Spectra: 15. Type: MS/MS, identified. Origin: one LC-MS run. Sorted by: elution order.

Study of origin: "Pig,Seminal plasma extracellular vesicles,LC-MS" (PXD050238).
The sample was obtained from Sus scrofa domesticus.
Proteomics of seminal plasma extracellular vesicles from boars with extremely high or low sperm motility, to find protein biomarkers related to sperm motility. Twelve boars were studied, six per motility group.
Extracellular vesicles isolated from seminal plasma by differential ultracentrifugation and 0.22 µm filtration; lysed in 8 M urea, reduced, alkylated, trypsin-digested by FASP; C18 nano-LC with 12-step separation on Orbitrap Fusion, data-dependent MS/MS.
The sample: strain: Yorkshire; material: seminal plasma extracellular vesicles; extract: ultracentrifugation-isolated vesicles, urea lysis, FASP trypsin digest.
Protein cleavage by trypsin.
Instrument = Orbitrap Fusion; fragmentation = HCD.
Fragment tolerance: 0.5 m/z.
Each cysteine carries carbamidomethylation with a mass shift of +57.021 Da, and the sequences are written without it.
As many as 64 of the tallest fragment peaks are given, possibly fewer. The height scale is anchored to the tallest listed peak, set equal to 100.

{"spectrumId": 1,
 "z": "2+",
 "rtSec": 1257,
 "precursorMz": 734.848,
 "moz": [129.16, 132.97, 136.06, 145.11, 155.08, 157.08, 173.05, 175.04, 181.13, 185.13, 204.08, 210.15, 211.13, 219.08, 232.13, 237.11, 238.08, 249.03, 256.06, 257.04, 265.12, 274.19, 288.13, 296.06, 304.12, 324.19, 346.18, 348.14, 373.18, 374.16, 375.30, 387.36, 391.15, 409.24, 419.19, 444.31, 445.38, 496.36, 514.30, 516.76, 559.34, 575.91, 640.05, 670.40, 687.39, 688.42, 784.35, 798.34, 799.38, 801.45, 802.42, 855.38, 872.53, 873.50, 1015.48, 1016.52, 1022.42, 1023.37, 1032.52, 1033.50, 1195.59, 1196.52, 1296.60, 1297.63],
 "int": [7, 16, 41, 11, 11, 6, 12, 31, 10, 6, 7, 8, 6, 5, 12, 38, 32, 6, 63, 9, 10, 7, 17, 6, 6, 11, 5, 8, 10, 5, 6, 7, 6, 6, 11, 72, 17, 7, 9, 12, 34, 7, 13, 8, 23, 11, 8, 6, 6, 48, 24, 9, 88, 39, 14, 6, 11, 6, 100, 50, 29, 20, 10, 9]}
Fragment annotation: y1 (175.04) | y2 (288.13) | y3 (387.36) | y4 (444.31) | y5 (559.34) | y6 (687.39) | y7 (801.45) | y8 (872.53) | y9 (1032.52) | y9²⁺ (516.76) | y10 (1195.59) | y11 (1296.60) | b2 (173.05) | b3 (274.19) | y1-H2O (157.08) | y6-NH3 (670.40) | y7-NH3 (784.35) | y8-NH3 (855.38) | y9-NH3 (1015.48) | y11-H2O²⁺ (640.05) | b2-H2O (155.08) | b3-H2O (256.06) | b4-H2O (419.19) | a2 (145.11) | a4 (409.24) | immonium Y (136.06) | y4+i (445.38) | y6+i (688.42) | y7+i (802.42) | y8+i (873.50) | y9-NH3+i (1016.52) | y9+i (1033.50) | y10+i (1196.52) | y11+i (1297.63)
Assignment: ATTYCANQN[+0.9840]GVLR (0.98)
Theoretical neutral mass: 1467.6776 Da
Bond coverage: 11 of 12

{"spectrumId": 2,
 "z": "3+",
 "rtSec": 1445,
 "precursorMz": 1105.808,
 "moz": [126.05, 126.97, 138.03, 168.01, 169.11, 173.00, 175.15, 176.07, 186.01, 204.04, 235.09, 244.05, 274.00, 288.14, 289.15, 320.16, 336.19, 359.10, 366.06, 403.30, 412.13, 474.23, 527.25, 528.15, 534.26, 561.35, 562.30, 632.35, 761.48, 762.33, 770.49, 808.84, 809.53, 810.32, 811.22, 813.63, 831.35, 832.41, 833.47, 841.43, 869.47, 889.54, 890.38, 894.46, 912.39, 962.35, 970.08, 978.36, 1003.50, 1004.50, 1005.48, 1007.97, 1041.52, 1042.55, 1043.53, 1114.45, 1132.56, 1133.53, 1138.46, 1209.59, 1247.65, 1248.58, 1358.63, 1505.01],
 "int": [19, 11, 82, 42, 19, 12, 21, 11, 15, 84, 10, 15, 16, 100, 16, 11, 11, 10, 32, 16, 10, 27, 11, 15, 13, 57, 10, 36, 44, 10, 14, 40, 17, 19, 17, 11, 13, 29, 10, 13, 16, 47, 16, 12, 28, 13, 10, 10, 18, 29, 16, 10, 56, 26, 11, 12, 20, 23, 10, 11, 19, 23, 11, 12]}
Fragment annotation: y1 (175.15) | y2 (288.14) | y3 (403.30) | y4 (474.23) | y5 (561.35) | y6 (632.35) | y7 (761.48) | y8 (832.41) | y9 (889.54) | y10 (1003.50) | y11 (1132.56) | y12 (1247.65) | y15²⁺ (810.32) | b2 (173.00) | b3 (320.16) | b4²⁺ (204.04) | b8 (841.43) | b9 (912.39) | b10 (1041.52) | b11 (1138.46) | b12 (1209.59) | y11-H2O (1114.45) | y13-NH3 (1358.63) | b9-H2O (894.46) | y5+i (562.30) | y7+i (762.33) | y8+i (833.47) | y9+i (890.38) | b10+i (1042.55)
Assignment: TAM[+15.9949]STPHVAEPAENDQDEQDENGAEASADLR with an M+1 precursor (0.90)
Theoretical neutral mass: 3313.3913 Da
Bond coverage: 21 of 30

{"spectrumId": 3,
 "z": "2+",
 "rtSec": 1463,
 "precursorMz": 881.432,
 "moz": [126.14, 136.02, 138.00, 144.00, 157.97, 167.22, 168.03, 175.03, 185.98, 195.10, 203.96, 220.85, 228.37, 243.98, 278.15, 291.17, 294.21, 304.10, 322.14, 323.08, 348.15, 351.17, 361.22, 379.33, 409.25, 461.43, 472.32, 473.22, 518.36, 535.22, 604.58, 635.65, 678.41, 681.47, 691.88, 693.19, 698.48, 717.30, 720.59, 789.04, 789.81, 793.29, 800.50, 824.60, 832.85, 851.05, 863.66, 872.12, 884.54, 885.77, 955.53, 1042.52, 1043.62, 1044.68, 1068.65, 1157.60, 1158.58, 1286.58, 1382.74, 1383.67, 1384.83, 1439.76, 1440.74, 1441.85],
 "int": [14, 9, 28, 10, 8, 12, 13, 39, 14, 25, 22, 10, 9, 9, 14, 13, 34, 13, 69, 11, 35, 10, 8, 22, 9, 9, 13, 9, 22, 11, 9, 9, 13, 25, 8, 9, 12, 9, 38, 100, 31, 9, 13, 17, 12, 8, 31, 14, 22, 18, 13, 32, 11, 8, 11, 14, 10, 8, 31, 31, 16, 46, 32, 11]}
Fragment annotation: y1 (175.03) | y3 (472.32) | y5 (698.48) | y7 (884.54) | y8 (955.53) | y9 (1042.52) | y10 (1157.60) | y12 (1382.74) | y12²⁺ (691.88) | y13 (1439.76) | y13²⁺ (720.59) | y14²⁺ (789.04) | y15²⁺ (824.60) | b3 (322.14) | b4 (379.33) | y5-NH3 (681.47) | b2-H2O (167.22) | b4-H2O (361.22) | a3 or y2-H2O (294.21) | prec-H2O²⁺ (872.12) | y9+i (1043.62) | y10+i (1158.58) | y12+i (1383.67) | y13+i (1440.74)
Assignment: LAHGPQDSAGELLCHR with an M+1 precursor (0.99)
Theoretical neutral mass: 1759.8424 Da
Bond coverage: 11 of 15

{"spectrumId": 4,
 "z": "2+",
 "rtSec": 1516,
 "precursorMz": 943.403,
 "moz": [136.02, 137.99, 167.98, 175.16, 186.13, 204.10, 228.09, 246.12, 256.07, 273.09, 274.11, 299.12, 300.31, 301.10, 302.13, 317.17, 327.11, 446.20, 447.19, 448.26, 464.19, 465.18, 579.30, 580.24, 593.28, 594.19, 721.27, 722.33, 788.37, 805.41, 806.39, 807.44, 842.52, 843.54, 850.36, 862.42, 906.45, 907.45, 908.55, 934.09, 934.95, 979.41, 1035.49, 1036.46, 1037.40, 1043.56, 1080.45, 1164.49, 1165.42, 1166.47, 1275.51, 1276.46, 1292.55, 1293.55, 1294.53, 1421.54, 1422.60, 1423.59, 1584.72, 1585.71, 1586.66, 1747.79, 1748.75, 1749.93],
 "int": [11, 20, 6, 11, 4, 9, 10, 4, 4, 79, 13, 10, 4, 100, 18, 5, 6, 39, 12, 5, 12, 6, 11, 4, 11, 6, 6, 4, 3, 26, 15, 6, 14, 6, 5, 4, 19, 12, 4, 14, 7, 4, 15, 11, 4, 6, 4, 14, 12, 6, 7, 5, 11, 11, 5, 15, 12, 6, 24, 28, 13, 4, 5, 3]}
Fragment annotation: y1 (175.16) | y2 (246.12) | y3 (317.17) | y4 (448.26) | y5 (579.30) | y7 (805.41) | y8 (906.45) | y9 (1035.49) | y10 (1164.49) | y11 (1292.55) | y12 (1421.54) | y13 (1584.72) | y14 (1747.79) | b2 (301.10) | b3 (464.19) | b4 (593.28) | b5 (721.27) | b6 (850.36) | b7 (979.41) | b8 (1080.45) | y2-H2O (228.09) | y3-H2O (299.12) | y7-NH3 (788.37) | y11-NH3 (1275.51) | b3-H2O (446.20) | a2 (273.09) | prec-H2O²⁺ (934.09) | immonium Y (136.02) | b3-H2O+i (447.19) | y5+i (580.24) | y7+i (806.39) | y8+i (907.45) | y9+i (1036.46) | y10+i (1165.42) | y11-NH3+i (1276.46) | y11+i (1293.55) | y12+i (1422.60) | y13+i (1585.71) | y14+i (1748.75)
Assignment: HYYEQEETPEMMAAR with an M+1 precursor (0.99)
Theoretical neutral mass: 1883.7818 Da
Bond coverage: 13 of 14

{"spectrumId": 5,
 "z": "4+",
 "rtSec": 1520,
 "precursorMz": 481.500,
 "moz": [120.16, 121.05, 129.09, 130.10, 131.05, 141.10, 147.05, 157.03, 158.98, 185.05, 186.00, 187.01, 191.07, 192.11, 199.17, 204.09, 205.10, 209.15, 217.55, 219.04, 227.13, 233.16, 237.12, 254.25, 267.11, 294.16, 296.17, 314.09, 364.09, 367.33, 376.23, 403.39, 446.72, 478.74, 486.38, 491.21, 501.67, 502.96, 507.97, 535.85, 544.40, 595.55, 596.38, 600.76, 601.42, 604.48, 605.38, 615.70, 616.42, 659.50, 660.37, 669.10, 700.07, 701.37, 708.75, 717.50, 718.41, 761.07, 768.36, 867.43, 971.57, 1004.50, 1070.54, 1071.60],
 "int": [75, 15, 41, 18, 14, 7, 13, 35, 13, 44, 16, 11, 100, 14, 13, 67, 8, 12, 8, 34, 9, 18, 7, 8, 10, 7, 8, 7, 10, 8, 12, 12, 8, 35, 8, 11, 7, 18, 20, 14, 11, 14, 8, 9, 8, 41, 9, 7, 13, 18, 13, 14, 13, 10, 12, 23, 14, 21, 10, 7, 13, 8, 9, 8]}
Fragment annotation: y1 (147.05) | y2 (204.09) | y4 (376.23) | y5 (491.21) | y7 (701.37) | y9 (971.57) | y9²⁺ (486.38) | y10 (1070.54) | y12²⁺ (669.10) | y13²⁺ (717.50) | y13³⁺ (478.74) | y14²⁺ (761.07) | b2 (219.04) | y1-H2O (129.09) | b3-H2O (314.09) | a2 (191.07) | b4 or y11³⁺ (403.39) | y10²⁺ or b15³⁺ (535.85) | y11²⁺ or y6 (604.48) | immonium F (120.16)
Assignment: AFLASPEHVNRPIN[+0.9840]GN[+0.9840]GK (0.95)
Theoretical neutral mass: 1921.9646 Da
Bond coverage: 11 of 17

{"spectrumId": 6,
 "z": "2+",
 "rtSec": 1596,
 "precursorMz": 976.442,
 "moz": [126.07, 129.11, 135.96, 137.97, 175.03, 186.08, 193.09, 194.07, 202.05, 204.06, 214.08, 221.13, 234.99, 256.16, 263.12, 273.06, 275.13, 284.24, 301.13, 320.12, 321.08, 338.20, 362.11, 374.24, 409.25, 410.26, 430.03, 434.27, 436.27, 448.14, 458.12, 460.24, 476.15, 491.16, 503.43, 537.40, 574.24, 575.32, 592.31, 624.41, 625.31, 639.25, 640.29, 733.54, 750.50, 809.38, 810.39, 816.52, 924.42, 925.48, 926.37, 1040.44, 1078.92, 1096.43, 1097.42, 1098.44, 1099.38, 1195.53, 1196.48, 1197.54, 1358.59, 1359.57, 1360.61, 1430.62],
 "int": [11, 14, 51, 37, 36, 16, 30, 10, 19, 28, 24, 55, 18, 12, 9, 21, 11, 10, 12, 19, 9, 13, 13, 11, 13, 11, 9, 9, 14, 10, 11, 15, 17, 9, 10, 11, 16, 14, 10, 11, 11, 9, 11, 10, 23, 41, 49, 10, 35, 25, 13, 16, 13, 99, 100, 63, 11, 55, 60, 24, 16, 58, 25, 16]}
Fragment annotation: y1 (175.03) | y2 (338.20) | y3 (409.25) | y4 (537.40) | y5 (624.41) | y7 (809.38) | y8 (924.42) | y10 (1096.43) | y11 (1195.53) | y12 (1358.59) | b2 (221.13) | b3 (320.12) | b4 (434.27) | b6 (592.31) | b6-H2O (574.24) | a2 (193.09) | immonium Y (135.96) | y8+i (925.48)
Assignment: GYVNSAYVGDDGQSQAYR with an M+2 precursor (0.95)
Theoretical neutral mass: 1948.8551 Da
Bond coverage: 13 of 17

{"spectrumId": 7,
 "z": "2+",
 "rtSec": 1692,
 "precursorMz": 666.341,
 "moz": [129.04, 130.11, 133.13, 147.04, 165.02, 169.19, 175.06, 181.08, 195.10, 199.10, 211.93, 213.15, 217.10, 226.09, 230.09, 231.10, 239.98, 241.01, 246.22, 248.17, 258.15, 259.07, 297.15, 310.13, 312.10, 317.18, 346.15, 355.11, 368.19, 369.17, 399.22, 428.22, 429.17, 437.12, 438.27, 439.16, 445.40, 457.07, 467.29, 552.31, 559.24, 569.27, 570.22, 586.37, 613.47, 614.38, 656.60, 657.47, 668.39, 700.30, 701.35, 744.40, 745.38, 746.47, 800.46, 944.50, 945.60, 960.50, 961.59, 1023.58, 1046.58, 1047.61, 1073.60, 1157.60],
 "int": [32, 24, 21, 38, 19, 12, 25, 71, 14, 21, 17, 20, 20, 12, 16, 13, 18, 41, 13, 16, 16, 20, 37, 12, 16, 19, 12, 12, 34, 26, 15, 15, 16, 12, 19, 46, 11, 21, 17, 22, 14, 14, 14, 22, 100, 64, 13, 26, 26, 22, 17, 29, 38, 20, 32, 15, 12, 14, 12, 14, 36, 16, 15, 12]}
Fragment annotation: y1 (147.04) | y2 (246.22) | y3 (317.18) | y4 (445.40) | y6 (613.47) | y7 (744.40) | y9 (944.50) | y10 (1073.60) | b2 (258.15) | y1-H2O (129.04) | y4-NH3 (428.22) | b2-H2O (239.98) | b2-NH3 (241.01) | b4-NH3 (457.07) | b5-H2O (569.27) | b6-H2O (700.30) | a2 (230.09) | a5 (559.24)
Assignment: QEESLMPAQAVK with an M+1 precursor (0.99)
Theoretical neutral mass: 1329.6599 Da
Bond coverage: 8 of 11

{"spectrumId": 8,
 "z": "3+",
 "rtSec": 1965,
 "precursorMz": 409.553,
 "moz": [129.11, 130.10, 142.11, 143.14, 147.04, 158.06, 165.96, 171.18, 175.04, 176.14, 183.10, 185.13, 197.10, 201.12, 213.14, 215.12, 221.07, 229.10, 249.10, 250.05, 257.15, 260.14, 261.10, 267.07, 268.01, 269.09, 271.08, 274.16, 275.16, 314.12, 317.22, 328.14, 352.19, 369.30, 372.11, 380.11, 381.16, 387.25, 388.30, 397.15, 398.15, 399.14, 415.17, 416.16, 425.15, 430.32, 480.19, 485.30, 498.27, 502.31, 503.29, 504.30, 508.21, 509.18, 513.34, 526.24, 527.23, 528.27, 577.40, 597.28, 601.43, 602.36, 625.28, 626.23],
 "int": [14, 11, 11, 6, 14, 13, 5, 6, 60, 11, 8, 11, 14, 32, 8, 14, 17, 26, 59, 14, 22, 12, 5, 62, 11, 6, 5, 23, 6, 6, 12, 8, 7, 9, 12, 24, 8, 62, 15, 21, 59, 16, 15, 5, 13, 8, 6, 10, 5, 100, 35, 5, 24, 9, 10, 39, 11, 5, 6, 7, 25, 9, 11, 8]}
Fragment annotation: y1 (175.04) | y2 (274.16) | y3 (387.25) | y4 (502.31) | y5 (601.43) | y8²⁺ (480.19) | b2 (267.07) | b3 (398.15) | b5 (625.28) | y1-NH3 (158.06) | y2-NH3 (257.15) | y3-H2O (369.30) | y4-NH3 (485.30) | b2-H2O (249.10) | b3-H2O (380.11) | b4-H2O (508.21) | b4 or b9²⁺ (526.24) | b3-H2O+i (381.16) | y3+i (388.30) | b3+i (399.14) | y4+i (503.29) | y5+i (602.36)
Assignment: EHMQVVDLVR with an M+1 precursor (0.99)
Theoretical neutral mass: 1224.6285 Da
Bond coverage: 7 of 9

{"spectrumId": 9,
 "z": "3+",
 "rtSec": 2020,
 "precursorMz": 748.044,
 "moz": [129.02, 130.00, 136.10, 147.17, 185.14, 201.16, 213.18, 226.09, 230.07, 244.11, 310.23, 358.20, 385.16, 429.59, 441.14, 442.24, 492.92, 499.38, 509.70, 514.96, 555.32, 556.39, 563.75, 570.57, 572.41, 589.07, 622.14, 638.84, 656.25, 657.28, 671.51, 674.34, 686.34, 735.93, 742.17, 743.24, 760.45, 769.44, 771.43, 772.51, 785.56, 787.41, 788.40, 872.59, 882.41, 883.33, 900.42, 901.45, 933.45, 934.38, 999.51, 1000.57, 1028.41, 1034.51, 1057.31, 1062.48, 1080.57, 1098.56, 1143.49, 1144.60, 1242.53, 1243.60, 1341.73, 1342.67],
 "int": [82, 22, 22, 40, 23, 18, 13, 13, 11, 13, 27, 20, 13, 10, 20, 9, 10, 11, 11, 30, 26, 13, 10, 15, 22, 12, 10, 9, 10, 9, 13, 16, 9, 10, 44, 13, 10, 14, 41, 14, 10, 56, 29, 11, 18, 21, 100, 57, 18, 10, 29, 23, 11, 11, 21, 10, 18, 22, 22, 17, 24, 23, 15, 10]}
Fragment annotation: y1 (147.17) | y2 (310.23) | y3 (441.14) | y4 (555.32) | y6 (771.43) | y7 (900.42) | y8 (1028.41) | y8²⁺ (514.96) | y9 (1143.49) | y9²⁺ (572.41) | y10 (1242.53) | y10²⁺ (622.14) | y18³⁺ (686.34) | y19²⁺ (1057.31) | b4 (358.20) | b7 (674.34) | b8 (787.41) | b10 (999.51) | b11 (1098.56) | b14²⁺ (735.93) | y1-H2O (129.02) | y7-NH3 (883.33) | b3-NH3 (226.09) | b7-H2O (656.25) | b8-H2O (769.44) | y11²⁺ or b13²⁺ (671.51) | y7-H2O or b9-H2O (882.41) | b13 or y11 (1341.73) | immonium Y (136.10) | y4+i (556.39) | y6+i (772.51) | b8+i (788.40) | y7+i (901.45) | b10+i (1000.57) | y9+i (1144.60) | y10+i (1243.60)
Assignment: KGGDQTSLLVVDKETDNMYK with an M+1 precursor (0.99)
Theoretical neutral mass: 2240.0995 Da
Bond coverage: 14 of 19

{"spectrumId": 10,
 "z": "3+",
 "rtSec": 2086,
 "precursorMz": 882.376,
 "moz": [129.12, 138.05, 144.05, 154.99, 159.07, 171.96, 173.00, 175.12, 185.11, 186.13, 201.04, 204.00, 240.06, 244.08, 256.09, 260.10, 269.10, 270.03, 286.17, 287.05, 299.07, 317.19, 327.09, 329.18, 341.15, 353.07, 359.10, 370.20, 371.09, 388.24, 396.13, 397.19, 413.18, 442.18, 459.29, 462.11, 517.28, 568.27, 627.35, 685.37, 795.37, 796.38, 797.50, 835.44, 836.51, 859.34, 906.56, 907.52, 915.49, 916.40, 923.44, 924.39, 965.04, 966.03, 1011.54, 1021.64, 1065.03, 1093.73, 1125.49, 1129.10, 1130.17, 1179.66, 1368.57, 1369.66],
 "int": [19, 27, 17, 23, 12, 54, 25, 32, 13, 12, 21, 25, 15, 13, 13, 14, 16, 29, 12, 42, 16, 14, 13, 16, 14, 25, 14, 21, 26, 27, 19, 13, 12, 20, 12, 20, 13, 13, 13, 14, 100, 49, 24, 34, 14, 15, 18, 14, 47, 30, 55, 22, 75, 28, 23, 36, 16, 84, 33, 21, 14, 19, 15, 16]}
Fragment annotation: y1 (175.12) | y4 (627.35) | y6 (795.37) | y7 (923.44) | y9 (1125.49) | y11 (1368.57) | y14²⁺ (835.44) | y15²⁺ (915.49) | y16²⁺ (965.04) | y17²⁺ (1021.64) | y18²⁺ (1065.03) | y19²⁺ (1093.73) | y20²⁺ (1129.10) | y21²⁺ (1179.66) | b2 (171.96) | b3 (287.05) | b4 (388.24) | b5 (459.29) | y2-H2O (286.17) | b3-H2O (269.10) | b3-NH3 (270.03) | b4-H2O (370.20) | b4-NH3 (371.09) | b5-NH3 (442.18) | a2 (144.05) | immonium W (159.07) | y6+i (796.38) | y7+i (924.39) | y11+i (1369.66)
Assignment: NGDTAGSIVCGEDGWSDKPACYER with an M+1 precursor (0.99)
Theoretical neutral mass: 2643.0966 Da
Bond coverage: 15 of 23

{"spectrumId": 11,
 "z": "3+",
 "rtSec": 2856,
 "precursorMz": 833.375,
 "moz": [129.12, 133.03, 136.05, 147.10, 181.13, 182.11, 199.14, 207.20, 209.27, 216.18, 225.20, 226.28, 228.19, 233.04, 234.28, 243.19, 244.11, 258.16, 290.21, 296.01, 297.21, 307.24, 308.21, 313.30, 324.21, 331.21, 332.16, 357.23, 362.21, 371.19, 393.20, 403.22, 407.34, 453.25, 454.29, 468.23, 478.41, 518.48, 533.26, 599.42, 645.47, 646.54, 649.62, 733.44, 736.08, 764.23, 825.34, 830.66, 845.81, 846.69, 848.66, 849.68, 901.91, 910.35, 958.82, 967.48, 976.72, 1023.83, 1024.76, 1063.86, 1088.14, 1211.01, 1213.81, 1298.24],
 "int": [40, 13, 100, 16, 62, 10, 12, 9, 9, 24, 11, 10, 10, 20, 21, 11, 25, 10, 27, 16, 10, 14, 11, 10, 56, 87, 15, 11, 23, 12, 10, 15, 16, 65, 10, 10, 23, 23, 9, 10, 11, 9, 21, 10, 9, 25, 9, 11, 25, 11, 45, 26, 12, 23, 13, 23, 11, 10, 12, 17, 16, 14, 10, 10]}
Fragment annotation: y1 (147.10) | y2 (234.28) | y3 (331.21) | y4 (478.41) | y7 (848.66) | y8 (976.72) | y9 (1063.86) | y11²⁺ (649.62) | y14²⁺ (764.23) | y15²⁺ (845.81) | y16²⁺ (910.35) | y18²⁺ (1023.83) | y19²⁺ (1088.14) | b2 (324.21) | b3 (453.25) | y1-H2O (129.12) | y2-H2O (216.18) | y3-H2O (313.30) | y6-H2O (733.44) | immonium Y (136.05) | b3+i (454.29) | y7+i (849.68)
Assignment: YCEINEYGGN[+0.9840]SFSKPCIFPSK (0.85)
Theoretical neutral mass: 2497.0930 Da
Bond coverage: 13 of 20

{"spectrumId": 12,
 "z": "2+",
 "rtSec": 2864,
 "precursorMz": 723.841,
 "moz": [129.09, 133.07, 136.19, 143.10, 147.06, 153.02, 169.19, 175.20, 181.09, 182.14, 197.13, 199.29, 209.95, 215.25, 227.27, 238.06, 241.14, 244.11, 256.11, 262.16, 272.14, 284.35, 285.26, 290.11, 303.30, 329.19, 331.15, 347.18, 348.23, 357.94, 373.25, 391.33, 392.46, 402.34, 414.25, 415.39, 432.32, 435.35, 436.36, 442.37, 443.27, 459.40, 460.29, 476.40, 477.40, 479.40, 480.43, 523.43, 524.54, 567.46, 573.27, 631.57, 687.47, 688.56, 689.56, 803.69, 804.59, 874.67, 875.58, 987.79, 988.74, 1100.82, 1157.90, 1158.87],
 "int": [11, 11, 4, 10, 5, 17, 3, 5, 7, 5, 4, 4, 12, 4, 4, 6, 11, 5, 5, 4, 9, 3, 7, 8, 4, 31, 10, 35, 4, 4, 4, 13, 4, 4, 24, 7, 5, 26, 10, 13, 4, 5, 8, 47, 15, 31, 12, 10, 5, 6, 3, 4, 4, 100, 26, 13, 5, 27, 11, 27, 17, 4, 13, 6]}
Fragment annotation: y1 (175.20) | y4 (476.40) | y6 (688.56) | y7 (803.69) | y8 (874.67) | y9 (987.79) | y10 (1100.82) | y11 (1157.90) | b2 (290.11) | b3 (347.18) | b4 (460.29) | y4-NH3 (459.40) | b2-H2O (272.14) | b3-H2O (329.19) | b4-H2O (442.37) | a4 (432.32) | b4-H2O+i (443.27) | y4+i (477.40) | y6+i (689.56) | y7+i (804.59) | y8+i (875.58) | y9+i (988.74) | y11+i (1158.87)
Assignment: ECGILADPN[+0.9840]GPFR (0.98)
Theoretical neutral mass: 1445.6609 Da
Bond coverage: 8 of 12

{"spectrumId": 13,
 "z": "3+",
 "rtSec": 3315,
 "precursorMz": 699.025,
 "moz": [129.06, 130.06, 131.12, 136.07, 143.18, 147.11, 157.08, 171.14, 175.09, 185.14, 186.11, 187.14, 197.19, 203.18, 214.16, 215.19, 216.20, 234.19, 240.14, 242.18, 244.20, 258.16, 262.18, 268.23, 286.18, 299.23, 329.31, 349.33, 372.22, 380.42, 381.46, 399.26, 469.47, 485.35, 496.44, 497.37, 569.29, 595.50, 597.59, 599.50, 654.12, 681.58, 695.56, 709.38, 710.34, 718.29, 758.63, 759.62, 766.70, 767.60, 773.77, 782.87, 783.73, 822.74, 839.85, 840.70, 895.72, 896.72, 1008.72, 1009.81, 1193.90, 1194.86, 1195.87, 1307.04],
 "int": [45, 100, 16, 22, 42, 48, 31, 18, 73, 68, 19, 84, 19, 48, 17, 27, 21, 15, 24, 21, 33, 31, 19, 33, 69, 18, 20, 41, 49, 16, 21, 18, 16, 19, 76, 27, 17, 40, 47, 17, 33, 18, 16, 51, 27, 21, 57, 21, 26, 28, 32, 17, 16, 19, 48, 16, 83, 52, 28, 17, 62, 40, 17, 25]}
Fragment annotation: y1 (147.11) | y2 (262.18) | y3 (349.33) | y4 (496.44) | y5 (595.50) | y6 (758.63) | y7 (895.72) | y8 (1008.72) | y10 (1193.90) | y10²⁺ (597.59) | y11 (1307.04) | y11²⁺ (654.12) | y12²⁺ (718.29) | y13²⁺ (782.87) | y14²⁺ (839.85) | b2 (203.18) | a2 or y3²⁺ (175.09) | immonium Y (136.07) | y4+i (497.37) | y6+i (759.62) | y7+i (896.72) | y8+i (1009.81) | y10+i (1194.86)
Assignment: TTTLNEQLGQIHYVFSDK with an M+1 precursor (0.90)
Theoretical neutral mass: 2093.0429 Da
Bond coverage: 14 of 17

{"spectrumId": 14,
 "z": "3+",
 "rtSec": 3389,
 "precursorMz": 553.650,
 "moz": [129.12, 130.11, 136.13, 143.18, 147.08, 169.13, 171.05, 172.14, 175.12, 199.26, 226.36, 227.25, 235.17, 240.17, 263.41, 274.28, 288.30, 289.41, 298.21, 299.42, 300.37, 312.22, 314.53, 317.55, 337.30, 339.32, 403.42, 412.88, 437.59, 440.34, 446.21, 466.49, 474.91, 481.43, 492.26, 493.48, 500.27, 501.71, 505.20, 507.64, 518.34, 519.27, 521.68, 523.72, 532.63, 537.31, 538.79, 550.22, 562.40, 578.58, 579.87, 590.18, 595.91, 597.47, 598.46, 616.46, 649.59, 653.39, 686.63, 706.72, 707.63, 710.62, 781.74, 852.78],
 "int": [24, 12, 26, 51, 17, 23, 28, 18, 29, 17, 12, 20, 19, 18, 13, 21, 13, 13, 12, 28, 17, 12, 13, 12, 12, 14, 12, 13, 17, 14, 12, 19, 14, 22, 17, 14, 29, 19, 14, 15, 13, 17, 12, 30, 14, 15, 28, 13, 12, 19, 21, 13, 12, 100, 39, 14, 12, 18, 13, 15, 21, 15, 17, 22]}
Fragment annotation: y1 (175.12) | y2 (274.28) | y3 (403.42) | y4 (500.27) | y5 (597.47) | y6 (710.62) | y7 (781.74) | y12²⁺ (595.91) | b2 (171.05) | b11²⁺ (474.91) | b13²⁺ (579.87) | a2 (143.18) | y5+i (598.46)
Assignment: GLEPAPAAVAALPPEVR with an M+1 precursor (0.99)
Theoretical neutral mass: 1656.9199 Da
Bond coverage: 9 of 16

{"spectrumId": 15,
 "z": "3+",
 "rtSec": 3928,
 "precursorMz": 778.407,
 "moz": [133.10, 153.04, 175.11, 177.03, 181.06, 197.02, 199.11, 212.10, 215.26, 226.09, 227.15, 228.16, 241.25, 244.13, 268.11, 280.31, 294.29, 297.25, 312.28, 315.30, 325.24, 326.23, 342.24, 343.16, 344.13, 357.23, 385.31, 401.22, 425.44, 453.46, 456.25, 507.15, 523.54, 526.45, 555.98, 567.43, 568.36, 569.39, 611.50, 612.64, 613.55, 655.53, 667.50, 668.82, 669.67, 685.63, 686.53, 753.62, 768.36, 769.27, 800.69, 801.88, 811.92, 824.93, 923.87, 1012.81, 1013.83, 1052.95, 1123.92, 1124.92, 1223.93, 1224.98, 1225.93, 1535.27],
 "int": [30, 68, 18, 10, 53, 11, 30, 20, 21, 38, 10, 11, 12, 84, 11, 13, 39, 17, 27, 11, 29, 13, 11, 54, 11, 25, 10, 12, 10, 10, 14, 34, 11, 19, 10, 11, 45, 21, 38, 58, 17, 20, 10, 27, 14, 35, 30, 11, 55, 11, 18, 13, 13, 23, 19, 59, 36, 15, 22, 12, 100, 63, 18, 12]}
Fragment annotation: y1 (175.11) | y5 (685.63) | y6 (800.69) | y8 (1012.81) | y8²⁺ (507.15) | y10 (1223.93) | y10²⁺ (612.64) | y13 (1535.27) | y13²⁺ (768.36) | b2 (244.13) | b3-H2O (325.24) | b4-H2O (453.46) | b5-H2O (568.36) | a3 (315.30) | y6²⁺ or y3 (401.22) | b6-H2O or y5-H2O (667.50) | b5-H2O+i (569.39) | y8+i (1013.83) | y10+i (1224.98)
Assignment: ENVQDVLPTLPNPDDHFLLR with an M+1 precursor (0.98)
Theoretical neutral mass: 2331.1859 Da
Bond coverage: 7 of 19